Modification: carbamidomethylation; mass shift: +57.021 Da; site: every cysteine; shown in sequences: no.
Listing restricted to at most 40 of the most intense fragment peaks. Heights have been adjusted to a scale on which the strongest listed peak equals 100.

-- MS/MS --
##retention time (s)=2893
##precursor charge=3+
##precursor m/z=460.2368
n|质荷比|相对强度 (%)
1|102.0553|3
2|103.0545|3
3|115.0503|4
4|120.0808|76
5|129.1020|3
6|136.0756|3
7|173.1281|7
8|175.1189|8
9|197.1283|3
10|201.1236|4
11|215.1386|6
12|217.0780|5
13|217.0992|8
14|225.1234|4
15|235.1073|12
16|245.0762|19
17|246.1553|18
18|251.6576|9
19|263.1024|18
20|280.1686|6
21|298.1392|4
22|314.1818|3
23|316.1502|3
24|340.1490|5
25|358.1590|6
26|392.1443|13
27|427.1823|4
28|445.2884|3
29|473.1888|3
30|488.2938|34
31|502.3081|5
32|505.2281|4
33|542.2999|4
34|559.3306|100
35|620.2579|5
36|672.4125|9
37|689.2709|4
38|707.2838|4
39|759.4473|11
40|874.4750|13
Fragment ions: 175.1189 y1, 246.1553 y2, 488.2938 y3, 559.3306 y4, 280.1686 y4²⁺, 672.4125 y5, 759.4473 y6, 874.4750 y7, 263.1024 b2, 392.1443 b3, 505.2281 b4, 620.2579 b5, 707.2838 b6, 542.2999 y4-NH3, 689.2709 b6-H2O, 235.1073 a2, 173.1281 internal SI-CO, 201.1236 internal SI, 245.0762 internal DE, 298.1392 internal LDS-H2O, 314.1818 internal AK(+114.04), 316.1502 internal LDS, 340.1490 internal DEL-H2O, 358.1590 internal DEL, 473.1888 internal DELD, 102.0553 imm. E, 120.0808 imm. F
Possible identities:
* FDELDSIAK(+114.04)AR - firm
Chemical formula: C59H95N17O21
Precursor mass error: -0.2 ppm
Intensity explained: 87%
Backbone bonds with an ion: 9 of 10
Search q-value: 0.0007
Organism: Mus musculus
Specificity: one end was not made by the enzyme

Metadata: The sample was prepared from Mus musculus. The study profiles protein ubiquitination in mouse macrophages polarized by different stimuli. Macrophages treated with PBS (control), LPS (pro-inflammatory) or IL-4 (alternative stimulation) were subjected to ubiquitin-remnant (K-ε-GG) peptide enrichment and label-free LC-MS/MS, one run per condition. Conditions of this sample: material: macrophages; treatment: interleukin-4; extract: K-ε-GG ubiquitin remnant peptide enrichment. The digestion used trypsin. Acquisition: HCD on Q Exactive.